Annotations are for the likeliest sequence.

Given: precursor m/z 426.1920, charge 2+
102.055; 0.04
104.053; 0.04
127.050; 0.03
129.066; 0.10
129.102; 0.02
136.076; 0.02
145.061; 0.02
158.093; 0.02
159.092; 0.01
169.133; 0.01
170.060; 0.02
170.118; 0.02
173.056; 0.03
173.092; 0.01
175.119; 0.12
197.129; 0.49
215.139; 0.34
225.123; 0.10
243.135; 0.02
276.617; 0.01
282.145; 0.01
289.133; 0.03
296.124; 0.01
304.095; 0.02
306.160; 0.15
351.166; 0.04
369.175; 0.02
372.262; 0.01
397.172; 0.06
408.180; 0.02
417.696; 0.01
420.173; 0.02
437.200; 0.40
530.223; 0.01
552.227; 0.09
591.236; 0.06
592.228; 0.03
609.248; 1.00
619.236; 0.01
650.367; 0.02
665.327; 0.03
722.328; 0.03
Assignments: 175.119 (y1), 306.160 (y2), 437.200 (y3), 552.227 (y4), 276.617 (y4^2+), 609.248 (y5), 722.328 (y6), 243.135 (b2), 158.093 (y1-17), 289.133 (y2-17), 420.173 (y3-17), 591.236 (y5-18), 592.228 (y5-17), 296.124 (y5-18^2+), 225.123 (b2-18), 282.145 (b3-18), 397.172 (b4-18), 102.055 (a1), 215.139 (a2), 145.061 (int. GD-28), 173.056 (int. GD), 304.095 (int. GDM), 104.053 (imm(M))
Best candidate: EIGDMMR [99%]
PTMs: none
Cleavages seen: 6 of 6
Protein: Zinc-dependent metalloprotease (Celly_1656, F0RAS4)
Protein's organism: Cellulophaga lytica
Residues whose order the peaks leave open: none

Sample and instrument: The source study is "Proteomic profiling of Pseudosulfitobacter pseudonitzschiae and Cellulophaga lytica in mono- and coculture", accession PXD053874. Species listed for the study: Cellulophaga lytica and Pseudosulfitobacter pseudonitzschiae. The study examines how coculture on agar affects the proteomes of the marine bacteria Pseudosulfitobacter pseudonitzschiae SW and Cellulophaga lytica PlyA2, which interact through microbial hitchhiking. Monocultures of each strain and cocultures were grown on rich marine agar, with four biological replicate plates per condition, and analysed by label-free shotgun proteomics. Experimental condition: material: cells from agar colonies; medium: RMAR agar (1.2% agar). The peptides result from digestion with trypsin. Note that the data were acquired on Orbitrap Exploris 480 with HCD fragmentation.